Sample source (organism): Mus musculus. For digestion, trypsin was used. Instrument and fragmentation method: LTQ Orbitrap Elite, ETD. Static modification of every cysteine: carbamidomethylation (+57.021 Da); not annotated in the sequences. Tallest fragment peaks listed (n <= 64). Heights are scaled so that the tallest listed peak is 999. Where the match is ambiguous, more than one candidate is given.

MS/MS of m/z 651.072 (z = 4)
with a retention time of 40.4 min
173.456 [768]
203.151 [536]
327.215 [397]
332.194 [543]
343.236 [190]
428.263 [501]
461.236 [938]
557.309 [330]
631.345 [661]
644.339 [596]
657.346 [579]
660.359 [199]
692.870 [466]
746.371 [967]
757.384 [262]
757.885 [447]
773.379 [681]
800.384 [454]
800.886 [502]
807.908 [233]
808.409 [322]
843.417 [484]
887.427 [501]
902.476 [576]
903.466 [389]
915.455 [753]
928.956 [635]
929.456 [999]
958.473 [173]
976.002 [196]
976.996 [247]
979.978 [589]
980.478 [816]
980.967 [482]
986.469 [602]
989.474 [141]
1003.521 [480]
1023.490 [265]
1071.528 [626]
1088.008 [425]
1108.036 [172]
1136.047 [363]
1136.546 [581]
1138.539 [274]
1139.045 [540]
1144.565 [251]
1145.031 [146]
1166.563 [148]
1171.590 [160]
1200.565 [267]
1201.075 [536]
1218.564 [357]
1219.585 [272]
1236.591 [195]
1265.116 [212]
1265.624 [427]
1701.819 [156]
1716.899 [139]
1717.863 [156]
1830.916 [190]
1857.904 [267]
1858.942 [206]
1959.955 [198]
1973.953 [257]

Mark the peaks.
c2 203.151
z3 327.215
c3 332.194
y3 343.236
z4 428.263
c4 461.236
z5 557.309
c6 631.345
z6 644.339
c13^2+ 657.346
y6 660.359
c14^2+ 692.870
c7 746.371
c15^2+ 757.384
c15^2+ iso1 757.885
z7 773.379
z16^2+ 800.384
z16^2+ iso1 800.886
c16^2+ 807.908
c16^2+ iso1 808.409
z24^3+ 843.417
z8 887.427
c8 902.476
c18^2+ 915.455
z18^2+ 928.956
z18^2+ iso1 929.456
c19^2+ 979.978
c19^2+ iso1 980.478
z19^2+ 986.469
z9+H 989.474
c9 1003.521
c20^2+ 1023.490
z21^2+ 1071.528
c21^2+ 1088.008
z22^2+ 1136.047
z22^2+ iso1 1136.546
c22^2+ 1138.539
c22^2+ iso1 1139.045
z23^2+ 1200.565
z23^2+ iso1 1201.075
z11 1218.564
c24^2+ 1236.591
z17+H 1701.819

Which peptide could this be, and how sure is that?
GKEEAVDRTAPAAAETTNESETVPK (99%)

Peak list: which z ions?
z3, z4, z5, z6, z7, z8, z11, z16, z18, z19, z21, z22, z23 and z24.

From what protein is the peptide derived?
Centriolar coiled-coil protein of 110 kDa (Ccp110, Q7TSH4), residues 401 to 425.

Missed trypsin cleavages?
2 missed, following K2 and R8.

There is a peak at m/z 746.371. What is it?
The signal at m/z 746.371 corresponds to c7, namely the first 7 residues (GKEEAVD), charge 1+.